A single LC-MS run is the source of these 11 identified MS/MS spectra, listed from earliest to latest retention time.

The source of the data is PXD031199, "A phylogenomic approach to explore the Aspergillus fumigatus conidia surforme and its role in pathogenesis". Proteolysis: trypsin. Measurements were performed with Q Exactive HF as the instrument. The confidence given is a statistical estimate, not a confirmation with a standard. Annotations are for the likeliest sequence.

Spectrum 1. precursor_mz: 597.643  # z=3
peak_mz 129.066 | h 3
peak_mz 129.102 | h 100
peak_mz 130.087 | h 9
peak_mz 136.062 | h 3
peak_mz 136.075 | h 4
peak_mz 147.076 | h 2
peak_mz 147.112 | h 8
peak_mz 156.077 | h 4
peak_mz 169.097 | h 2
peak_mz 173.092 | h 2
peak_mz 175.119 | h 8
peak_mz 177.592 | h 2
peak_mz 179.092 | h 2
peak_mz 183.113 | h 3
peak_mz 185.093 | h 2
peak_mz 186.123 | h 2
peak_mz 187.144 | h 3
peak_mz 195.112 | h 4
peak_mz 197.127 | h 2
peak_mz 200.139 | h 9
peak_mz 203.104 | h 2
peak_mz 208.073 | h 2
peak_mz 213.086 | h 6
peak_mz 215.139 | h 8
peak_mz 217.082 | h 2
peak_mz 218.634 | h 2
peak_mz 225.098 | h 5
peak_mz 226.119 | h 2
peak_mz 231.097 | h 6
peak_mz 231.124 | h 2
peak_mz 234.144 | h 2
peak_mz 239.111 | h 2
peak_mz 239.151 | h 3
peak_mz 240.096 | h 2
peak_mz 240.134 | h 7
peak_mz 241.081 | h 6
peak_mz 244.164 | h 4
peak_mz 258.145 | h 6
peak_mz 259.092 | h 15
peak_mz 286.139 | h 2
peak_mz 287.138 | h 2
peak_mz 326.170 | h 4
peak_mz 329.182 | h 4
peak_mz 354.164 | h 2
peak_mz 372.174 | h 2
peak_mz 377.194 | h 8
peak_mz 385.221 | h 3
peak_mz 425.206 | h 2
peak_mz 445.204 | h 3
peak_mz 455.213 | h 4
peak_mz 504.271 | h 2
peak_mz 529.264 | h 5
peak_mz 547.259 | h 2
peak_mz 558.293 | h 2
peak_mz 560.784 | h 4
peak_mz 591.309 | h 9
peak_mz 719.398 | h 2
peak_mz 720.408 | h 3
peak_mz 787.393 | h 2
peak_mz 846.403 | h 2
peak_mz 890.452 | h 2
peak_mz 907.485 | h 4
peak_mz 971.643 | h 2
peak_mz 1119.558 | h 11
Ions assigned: 147.112 y1 +K; 504.271 y4 +TQQ; 591.309 y5 +S; 719.398 y6 +K; 907.485 y8 +ST; 1119.558 y10 +PD; 200.139 b2 +AK; 329.182 b3 +E; 129.102 y1-H2O; 130.087 y1-NH3; 258.145 y2-NH3; 385.221 y3-H2O; 890.452 y8-NH3; 787.393 y14-H2O^2; 183.113 b2-NH3; 354.164 internal-EEI-H2O; 372.174 internal-EEI; 445.204 internal-STQQ; 529.264 internal-PDSTK
Proposed sequence: AKEEITPDSTKSTQQK
Match confidence: 0.99
Observed mass: 1789.907 Da | Order taken from the database: A1-K2, E4-T6, P7-D8, S9-T10, T13-Q15

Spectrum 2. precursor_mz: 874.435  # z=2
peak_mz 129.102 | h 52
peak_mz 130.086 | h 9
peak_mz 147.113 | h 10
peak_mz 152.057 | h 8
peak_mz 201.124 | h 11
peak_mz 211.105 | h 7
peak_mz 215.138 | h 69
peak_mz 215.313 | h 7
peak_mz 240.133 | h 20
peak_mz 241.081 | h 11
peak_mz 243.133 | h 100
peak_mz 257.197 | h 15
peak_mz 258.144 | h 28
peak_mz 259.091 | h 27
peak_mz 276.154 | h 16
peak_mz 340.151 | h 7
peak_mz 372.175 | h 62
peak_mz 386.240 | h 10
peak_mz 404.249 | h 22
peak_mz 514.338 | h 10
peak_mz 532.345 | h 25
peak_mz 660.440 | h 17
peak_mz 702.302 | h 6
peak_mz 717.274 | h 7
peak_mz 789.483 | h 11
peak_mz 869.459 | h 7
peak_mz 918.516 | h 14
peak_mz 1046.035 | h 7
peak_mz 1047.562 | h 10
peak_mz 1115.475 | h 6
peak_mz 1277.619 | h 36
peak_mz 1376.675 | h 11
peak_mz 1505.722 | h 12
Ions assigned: 147.113 y1 +K; 276.154 y2 +E; 404.249 y3 +K; 532.345 y4 +K; 660.440 y5 +K; 789.483 y6 +E; 918.516 y7 +E; 1047.562 y8 +E; 1277.619 y10 +DD; 1376.675 y11 +V; 1505.722 y12 +E; 243.133 b2 +IE; 372.175 b3 +E; 129.102 y1-H2O; 130.086 y1-NH3; 258.144 y2-H2O; 386.240 y3-H2O; 514.338 y4-H2O; 215.138 a2; 241.081 internal-EE-H2O; 257.197 internal-KK; 259.091 internal-EE
Proposed sequence: IEEVDDEEEKKKEK
Match confidence: 0.99
Observed mass: 1746.855 Da | Order taken from the database: I1-E2

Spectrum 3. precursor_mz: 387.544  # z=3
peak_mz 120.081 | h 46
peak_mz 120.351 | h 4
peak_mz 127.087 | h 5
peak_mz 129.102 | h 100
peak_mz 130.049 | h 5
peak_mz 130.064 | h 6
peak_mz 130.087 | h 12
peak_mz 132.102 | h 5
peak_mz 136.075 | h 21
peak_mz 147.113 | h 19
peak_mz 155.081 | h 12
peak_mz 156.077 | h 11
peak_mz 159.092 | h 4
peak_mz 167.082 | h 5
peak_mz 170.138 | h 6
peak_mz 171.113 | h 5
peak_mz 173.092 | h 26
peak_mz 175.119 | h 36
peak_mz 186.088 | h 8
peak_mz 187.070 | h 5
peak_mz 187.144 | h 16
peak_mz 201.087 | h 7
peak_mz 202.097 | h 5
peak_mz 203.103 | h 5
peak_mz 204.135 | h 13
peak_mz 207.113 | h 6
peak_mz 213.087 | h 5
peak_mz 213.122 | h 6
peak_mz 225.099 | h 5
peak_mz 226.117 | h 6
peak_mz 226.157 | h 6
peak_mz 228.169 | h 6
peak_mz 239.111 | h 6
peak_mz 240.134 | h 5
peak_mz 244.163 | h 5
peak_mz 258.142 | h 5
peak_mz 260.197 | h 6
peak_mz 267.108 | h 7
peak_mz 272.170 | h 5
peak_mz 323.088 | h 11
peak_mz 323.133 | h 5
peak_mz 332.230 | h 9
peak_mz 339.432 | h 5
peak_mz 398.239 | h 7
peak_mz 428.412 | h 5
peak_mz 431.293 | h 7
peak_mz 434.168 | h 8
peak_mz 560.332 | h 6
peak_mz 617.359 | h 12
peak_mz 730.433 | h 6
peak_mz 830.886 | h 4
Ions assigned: 147.113 y1 +K; 204.135 y2 +G; 332.230 y3 +K; 431.293 y4 +V; 560.332 y5 +E; 617.359 y6 +G; 730.433 y7 +L; 201.087 b2 +AE; 129.102 y1-H2O; 130.087 y1-NH3; 173.092 a2
Proposed sequence: AEETLGEVKGK
Match confidence: 0.99
Observed mass: 1159.610 Da | Order taken from the database: A1-E2, E3-T4

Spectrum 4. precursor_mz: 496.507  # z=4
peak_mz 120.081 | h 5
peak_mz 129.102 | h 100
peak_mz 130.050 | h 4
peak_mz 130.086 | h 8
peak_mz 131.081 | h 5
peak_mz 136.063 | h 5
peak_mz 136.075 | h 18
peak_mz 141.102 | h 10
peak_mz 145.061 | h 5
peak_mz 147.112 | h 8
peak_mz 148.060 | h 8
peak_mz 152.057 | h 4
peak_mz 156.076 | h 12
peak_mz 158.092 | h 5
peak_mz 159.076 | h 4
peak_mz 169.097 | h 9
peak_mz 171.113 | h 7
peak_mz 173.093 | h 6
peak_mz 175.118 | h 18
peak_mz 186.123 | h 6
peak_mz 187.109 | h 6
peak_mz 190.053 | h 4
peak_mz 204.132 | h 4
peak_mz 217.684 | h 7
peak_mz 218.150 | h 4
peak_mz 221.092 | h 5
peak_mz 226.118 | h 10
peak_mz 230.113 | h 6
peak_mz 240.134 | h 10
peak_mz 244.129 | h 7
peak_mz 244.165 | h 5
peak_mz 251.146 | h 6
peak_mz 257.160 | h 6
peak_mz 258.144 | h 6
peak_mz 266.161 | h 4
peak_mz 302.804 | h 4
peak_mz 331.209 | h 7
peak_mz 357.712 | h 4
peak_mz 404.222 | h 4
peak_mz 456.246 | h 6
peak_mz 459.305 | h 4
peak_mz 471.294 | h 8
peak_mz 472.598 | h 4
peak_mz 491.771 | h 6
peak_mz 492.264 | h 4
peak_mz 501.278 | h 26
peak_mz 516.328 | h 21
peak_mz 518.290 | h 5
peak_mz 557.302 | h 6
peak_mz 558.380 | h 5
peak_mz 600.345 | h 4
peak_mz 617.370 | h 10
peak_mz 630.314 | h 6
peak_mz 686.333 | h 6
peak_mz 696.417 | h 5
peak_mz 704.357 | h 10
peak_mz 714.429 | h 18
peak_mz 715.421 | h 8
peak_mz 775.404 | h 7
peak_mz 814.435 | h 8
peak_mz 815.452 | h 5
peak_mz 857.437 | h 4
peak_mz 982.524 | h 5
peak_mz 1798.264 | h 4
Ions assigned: 147.112 y1 +K; 518.290 y4 +DKQ; 704.357 y6 +AD; 775.404 y7 +A; 814.435 b7; 456.246 b8^2 +P; 982.524 b9 +A; 491.771 b9^2; 129.102 y1-H2O; 130.086 y1-NH3; 257.160 y2-H2O; 258.144 y2-NH3; 686.333 y6-H2O
Proposed sequence: KLARTDEPAEPAADDKQK
Match confidence: 0.90
Observed mass: 1981.999 Da | Order taken from the database: K1-E7, E10-P11, A13-D14, D15-Q17

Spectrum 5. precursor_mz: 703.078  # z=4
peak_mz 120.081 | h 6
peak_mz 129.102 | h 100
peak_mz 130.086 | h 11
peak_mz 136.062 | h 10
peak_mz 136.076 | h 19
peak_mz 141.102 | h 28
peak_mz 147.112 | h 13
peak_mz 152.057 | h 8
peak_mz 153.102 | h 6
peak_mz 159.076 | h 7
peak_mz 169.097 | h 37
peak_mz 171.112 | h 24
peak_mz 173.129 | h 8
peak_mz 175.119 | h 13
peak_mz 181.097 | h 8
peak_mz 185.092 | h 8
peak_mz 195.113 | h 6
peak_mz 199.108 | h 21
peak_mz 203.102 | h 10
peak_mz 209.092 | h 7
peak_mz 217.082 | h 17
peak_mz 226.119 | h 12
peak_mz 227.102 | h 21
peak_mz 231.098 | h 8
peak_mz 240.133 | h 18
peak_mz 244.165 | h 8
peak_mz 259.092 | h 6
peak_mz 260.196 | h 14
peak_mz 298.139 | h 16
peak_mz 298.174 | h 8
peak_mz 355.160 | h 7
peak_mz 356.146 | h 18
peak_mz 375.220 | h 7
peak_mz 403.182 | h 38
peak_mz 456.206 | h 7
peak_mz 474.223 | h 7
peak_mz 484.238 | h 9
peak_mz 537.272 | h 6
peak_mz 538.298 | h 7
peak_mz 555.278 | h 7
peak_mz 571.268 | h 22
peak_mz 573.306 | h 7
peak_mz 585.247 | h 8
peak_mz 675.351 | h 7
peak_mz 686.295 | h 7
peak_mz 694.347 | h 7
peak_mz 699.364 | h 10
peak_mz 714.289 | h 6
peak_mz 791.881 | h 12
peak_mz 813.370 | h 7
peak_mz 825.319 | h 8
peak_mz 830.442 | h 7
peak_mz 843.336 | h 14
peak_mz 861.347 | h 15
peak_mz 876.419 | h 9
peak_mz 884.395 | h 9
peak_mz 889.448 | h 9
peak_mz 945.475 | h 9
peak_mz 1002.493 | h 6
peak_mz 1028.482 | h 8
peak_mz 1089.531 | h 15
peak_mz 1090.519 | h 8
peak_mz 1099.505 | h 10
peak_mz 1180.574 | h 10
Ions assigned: 403.182 y4; 571.268 y6 +PA; 699.364 y7 +K; 1028.482 y10 +EEA; 791.881 y15^2; 474.223 b4; 861.347 b7 +EEE; 355.160 b3-H2O; 356.146 b3-NH3; 456.206 b4-H2O; 585.247 b5-H2O; 714.289 b6-H2O; 843.336 b7-H2O; 217.082 a2; 240.133 internal-APA; 298.139 internal-APE; 484.238 internal-PEEK; 555.278 internal-PEEKA
Proposed sequence: EDKTEEEPTPAPEEKAEEAKPAPAES
Match confidence: 0.90
Observed mass: 2808.283 Da | Order taken from the database: E1-T4, P8-A11, P12-A16, E17-A19, P21-A22, P23-S26

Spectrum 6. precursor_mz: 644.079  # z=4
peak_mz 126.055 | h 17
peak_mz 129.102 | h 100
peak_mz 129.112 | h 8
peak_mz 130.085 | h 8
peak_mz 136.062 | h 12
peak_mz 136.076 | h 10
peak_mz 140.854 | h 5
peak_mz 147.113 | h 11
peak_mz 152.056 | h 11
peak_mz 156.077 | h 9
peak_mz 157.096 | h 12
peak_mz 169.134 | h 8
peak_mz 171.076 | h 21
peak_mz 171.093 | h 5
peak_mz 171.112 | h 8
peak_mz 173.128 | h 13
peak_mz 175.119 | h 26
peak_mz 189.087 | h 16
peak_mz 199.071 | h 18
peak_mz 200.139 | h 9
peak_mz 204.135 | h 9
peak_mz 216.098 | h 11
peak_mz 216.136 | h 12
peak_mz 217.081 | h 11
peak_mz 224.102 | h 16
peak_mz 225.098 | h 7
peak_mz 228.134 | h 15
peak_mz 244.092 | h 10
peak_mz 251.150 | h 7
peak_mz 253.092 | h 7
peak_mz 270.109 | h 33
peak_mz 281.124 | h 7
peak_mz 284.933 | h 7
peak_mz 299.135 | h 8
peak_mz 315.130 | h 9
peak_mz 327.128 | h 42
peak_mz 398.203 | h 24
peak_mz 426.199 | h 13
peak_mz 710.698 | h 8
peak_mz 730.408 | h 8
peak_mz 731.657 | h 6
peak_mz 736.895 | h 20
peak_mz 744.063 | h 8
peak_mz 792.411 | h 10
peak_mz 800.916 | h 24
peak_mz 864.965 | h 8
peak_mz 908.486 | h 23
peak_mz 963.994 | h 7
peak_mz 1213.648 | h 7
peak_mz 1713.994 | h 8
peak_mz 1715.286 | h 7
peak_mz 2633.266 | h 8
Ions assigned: 175.119 y1 +R; 730.408 y6; 736.895 y13^2; 800.916 y14^2 +Q; 864.965 y15^2 +K; 908.486 y16^2 +S; 710.698 y19^3 +ADQ; 217.081 b2 +ES; 792.411 y14-NH3^2; 963.994 y17-NH3^2; 199.071 b2-H2O; 270.109 b3-H2O; 327.128 b4-H2O; 426.199 b5-H2O; 189.087 a2; 216.098 internal-SAG; 228.134 internal-AGV; 315.130 internal-ADQ; 129.112 immonium R
Proposed sequence: ESAGVADQSKQGAVTEREGLKQER
Match confidence: 0.90
Observed mass: 2572.287 Da | Order taken from the database: E1-S2, A3-V5, A6-Q8, G12-E18, G19-E23

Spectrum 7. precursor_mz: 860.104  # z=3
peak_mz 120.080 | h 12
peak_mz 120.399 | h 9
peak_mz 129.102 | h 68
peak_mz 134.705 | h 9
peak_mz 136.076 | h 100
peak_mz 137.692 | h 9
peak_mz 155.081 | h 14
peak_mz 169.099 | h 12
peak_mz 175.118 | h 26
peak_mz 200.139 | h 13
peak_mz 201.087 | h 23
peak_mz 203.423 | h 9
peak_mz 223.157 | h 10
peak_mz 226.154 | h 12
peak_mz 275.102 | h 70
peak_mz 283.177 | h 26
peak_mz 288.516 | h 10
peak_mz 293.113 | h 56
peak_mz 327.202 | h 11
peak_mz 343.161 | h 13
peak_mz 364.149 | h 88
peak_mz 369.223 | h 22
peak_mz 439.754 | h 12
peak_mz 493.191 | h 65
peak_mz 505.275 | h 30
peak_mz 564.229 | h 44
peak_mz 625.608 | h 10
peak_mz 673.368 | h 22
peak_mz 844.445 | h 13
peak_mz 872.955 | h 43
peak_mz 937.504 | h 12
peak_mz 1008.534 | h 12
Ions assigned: 175.118 y1 +R; 369.223 y3 +PP; 439.754 y8^2; 844.445 y15^2; 872.955 y16^2 +G; 293.113 b2 +[Acetyl]-SY; 364.149 b3 +A; 493.191 b4 +E; 564.229 b5 +A; 275.102 b2-H2O; 155.081 internal-GP; 200.139 internal-AK; 201.087 internal-AE; 226.154 internal-PK; 283.177 internal-KGP; 343.161 internal-AEAA; 136.076 immonium Y
Proposed sequence: [Acetyl]-SYAEAAAKGPKQTPEEARAPNPPR
Match confidence: 0.90
Observed mass: 2577.290 Da | Order taken from the database: S1-Y2, A6-K8, P10-E16, A17-N21

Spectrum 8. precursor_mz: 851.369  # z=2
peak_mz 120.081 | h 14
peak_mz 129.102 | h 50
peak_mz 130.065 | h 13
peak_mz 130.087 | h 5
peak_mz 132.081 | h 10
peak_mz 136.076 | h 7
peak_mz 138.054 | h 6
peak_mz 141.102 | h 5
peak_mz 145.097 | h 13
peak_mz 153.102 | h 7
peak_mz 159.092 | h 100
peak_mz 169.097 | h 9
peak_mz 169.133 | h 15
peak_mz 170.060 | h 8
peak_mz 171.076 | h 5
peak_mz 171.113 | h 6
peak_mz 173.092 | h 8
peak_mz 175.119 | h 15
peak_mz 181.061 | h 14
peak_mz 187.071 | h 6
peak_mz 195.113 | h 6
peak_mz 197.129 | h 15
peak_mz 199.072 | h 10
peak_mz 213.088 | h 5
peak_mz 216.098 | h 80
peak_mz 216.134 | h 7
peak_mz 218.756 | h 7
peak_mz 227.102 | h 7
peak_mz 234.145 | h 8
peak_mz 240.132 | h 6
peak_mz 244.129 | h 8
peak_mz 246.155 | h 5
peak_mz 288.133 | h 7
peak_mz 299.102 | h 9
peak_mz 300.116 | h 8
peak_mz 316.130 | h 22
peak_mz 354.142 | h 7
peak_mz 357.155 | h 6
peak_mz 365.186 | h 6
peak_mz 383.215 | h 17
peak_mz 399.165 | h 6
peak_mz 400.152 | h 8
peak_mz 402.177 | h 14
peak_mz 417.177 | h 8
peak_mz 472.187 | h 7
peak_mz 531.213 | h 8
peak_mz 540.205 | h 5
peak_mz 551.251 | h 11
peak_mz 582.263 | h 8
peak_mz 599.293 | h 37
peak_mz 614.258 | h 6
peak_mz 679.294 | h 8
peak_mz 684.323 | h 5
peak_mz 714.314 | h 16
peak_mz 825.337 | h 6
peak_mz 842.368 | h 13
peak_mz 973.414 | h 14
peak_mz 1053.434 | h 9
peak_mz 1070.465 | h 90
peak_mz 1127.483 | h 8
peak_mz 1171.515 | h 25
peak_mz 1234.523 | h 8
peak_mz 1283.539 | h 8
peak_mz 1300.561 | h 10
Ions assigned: 175.119 y1 +R; 246.155 y2 +A; 383.215 y3 +H; 599.293 y5 +SE; 714.314 y6 +D; 842.368 y7 +Q; 973.414 y8 +M; 1070.465 y9 +P; 1171.515 y10 +T; 1300.561 y11 +E; 216.098 b2 +SQ; 402.177 b3 +W; 531.213 b4 +E; 582.263 y5-NH3; 825.337 y7-NH3; 1053.434 y9-NH3; 1283.539 y11-NH3; 199.072 b2-NH3; 614.258 b5-H2O; 288.133 internal-WE-CO; 316.130 internal-WE; 354.142 internal-SEH; 357.155 internal-PMQ; 399.165 internal-WET-H2O; 417.177 internal-WET; 472.187 internal-PMQD; 159.092 immonium W
Proposed sequence: SQWETPMQDSEHAR
Match confidence: 0.99
Observed mass: 1700.723 Da | Order taken from the database: S1-Q2, S10-E11

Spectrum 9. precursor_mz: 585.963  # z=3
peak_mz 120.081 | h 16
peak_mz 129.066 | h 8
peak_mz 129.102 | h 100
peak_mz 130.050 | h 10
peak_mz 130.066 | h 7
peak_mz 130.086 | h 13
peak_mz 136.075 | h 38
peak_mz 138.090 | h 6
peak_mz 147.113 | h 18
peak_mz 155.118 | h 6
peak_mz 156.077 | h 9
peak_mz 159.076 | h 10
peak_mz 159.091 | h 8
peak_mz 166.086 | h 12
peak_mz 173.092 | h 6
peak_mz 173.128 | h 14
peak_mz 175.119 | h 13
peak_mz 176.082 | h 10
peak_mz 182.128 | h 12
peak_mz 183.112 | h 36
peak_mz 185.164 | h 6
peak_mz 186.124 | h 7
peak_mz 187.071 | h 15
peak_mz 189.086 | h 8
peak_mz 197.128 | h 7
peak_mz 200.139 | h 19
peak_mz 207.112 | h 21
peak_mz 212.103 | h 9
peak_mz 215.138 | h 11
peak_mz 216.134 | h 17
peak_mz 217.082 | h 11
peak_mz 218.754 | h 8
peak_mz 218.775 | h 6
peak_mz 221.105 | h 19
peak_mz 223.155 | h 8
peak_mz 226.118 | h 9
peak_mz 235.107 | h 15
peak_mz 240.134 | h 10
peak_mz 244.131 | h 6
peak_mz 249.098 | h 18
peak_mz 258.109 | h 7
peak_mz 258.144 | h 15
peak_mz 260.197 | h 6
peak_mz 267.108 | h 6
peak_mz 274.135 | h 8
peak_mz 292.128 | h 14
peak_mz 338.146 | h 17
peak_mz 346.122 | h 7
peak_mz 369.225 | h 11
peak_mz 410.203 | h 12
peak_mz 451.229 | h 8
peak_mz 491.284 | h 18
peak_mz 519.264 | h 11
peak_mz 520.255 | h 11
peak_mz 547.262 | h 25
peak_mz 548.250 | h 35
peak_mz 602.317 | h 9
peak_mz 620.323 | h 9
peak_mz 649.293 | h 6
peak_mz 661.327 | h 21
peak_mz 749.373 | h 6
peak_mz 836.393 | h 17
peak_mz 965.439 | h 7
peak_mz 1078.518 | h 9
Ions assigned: 147.113 y1 +K; 491.284 y4 +SKE; 620.323 y5 +E; 749.373 y6 +E; 836.393 y7 +S; 965.439 y8 +E; 1078.518 y9 +L; 129.102 y1-H2O; 130.086 y1-NH3; 258.144 y2-H2O; 130.066 y2-NH3^2; 602.317 y5-H2O; 410.203 b4-H2O; 547.262 b5-H2O; 548.250 b5-NH3; 274.135 b5-H2O^2; 661.327 b6-NH3; 200.139 a2; 338.146 internal-AEH; 346.122 internal-ESE; 451.229 internal-AEHI
Proposed sequence: QVAEHILESEESKEK
Match confidence: 0.99
Observed mass: 1754.867 Da | Order taken from the database: Q1-I6, S12-E14

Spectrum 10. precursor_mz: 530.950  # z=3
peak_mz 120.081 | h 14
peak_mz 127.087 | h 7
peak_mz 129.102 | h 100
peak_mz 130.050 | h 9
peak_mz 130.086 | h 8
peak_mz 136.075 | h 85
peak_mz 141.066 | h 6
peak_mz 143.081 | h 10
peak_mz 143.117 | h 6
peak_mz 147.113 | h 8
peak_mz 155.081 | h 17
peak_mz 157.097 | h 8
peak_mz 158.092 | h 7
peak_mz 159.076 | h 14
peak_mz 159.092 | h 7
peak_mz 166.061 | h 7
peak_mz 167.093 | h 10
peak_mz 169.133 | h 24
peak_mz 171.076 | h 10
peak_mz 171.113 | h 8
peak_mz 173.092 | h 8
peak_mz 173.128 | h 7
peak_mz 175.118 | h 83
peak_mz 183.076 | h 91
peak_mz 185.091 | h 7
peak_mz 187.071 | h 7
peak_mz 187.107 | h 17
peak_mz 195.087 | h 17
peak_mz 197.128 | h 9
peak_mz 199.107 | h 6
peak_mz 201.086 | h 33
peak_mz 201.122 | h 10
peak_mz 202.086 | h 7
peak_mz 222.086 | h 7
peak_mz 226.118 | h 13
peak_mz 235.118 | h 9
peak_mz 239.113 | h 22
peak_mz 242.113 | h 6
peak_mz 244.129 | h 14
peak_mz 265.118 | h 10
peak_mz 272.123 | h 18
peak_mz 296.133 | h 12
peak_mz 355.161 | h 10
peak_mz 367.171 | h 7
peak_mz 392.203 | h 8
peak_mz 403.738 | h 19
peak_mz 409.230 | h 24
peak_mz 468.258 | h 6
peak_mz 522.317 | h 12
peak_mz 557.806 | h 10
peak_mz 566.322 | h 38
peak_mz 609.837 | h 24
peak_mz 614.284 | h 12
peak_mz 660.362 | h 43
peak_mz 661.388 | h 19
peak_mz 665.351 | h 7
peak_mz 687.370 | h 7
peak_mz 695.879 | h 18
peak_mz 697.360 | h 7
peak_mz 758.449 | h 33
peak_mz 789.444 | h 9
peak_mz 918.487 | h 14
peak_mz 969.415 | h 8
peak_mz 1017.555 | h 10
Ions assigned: 175.118 y1 +R; 409.230 y3 +PH; 522.317 y4 +L; 403.738 y6^2 +QR; 468.258 y7^2 +E; 566.322 y9^2 +PV; 609.837 y10^2 +S; 660.362 y11^2 +T; 695.879 y12^2 +A; 130.050 b1 +[Acetyl]-S; 201.086 b2 +A; 272.123 b3 +A; 158.092 y1-NH3; 392.203 y3-NH3; 661.388 y5-NH3; 789.444 y6-NH3; 918.487 y7-NH3; 1017.555 y8-NH3; 557.806 y9-NH3^2; 687.370 y12-NH3^2; 183.076 b2-H2O; 355.161 b4-H2O; 173.092 a2; 244.129 a3; 143.081 internal-AA; 157.097 internal-SP-CO; 169.133 internal-PV-CO; 185.091 internal-SP; 197.128 internal-PV; 235.118 internal-PH
Proposed sequence: [Acetyl]-SAATSPVEQRLPHR
Match confidence: 0.99
Observed mass: 1589.828 Da | Order taken from the database: P6-V7, Q9-R10, P12-H13

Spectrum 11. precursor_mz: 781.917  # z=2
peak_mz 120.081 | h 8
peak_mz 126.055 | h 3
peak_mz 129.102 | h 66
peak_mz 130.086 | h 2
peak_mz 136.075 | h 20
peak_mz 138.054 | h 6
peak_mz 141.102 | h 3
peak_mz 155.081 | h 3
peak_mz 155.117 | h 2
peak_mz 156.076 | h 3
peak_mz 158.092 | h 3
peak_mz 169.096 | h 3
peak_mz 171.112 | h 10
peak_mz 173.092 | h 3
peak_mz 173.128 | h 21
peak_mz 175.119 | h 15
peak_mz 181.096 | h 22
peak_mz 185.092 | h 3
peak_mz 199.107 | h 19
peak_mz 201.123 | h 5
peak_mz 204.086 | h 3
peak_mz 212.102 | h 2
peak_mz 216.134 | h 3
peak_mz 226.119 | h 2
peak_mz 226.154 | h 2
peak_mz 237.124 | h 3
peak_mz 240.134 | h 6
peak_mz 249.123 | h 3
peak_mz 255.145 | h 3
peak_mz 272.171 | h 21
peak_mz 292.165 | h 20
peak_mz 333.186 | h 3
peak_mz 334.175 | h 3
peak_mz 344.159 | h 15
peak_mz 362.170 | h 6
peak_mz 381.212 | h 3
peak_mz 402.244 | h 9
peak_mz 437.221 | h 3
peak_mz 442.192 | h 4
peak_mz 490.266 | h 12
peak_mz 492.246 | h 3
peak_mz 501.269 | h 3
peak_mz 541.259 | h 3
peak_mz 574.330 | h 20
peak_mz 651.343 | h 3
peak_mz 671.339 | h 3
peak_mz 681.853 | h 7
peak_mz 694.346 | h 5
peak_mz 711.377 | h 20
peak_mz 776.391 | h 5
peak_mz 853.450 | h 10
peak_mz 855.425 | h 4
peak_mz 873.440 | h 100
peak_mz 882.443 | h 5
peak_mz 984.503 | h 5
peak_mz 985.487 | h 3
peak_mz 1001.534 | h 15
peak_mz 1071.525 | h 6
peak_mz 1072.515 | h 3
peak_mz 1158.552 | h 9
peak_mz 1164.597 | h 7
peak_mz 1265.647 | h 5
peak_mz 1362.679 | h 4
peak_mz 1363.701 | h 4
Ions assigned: 175.119 y1 +R; 333.186 y3 +AS; 574.330 y6 +AAV; 776.391 y8 +SD; 873.440 y9 +P; 437.221 y9^2; 1001.534 y10 +K; 501.269 y10^2; 1164.597 y11 +Y; 1265.647 y12 +T; 681.853 y13^2 +P; 201.123 b2 +SL; 651.343 b13^2; 158.092 y1-NH3; 855.425 y9-H2O; 984.503 y10-NH3; 381.212 b4-H2O; 173.128 a2; 171.112 internal-AV; 181.096 internal-PT-H2O; 185.092 internal-PS; 199.107 internal-PT; 226.154 internal-KP; 292.165 internal-YK; 344.159 internal-PTY-H2O; 362.170 internal-PTY; 442.192 internal-PSDAA; 490.266 internal-PTYK; 541.259 internal-PSDAAV; 136.075 immonium Y
Proposed sequence: SLPTYKPSDAAVASR
Match confidence: 0.90
Observed mass: 1561.819 Da | Order taken from the database: S1-L2, S8-D9, A10-V12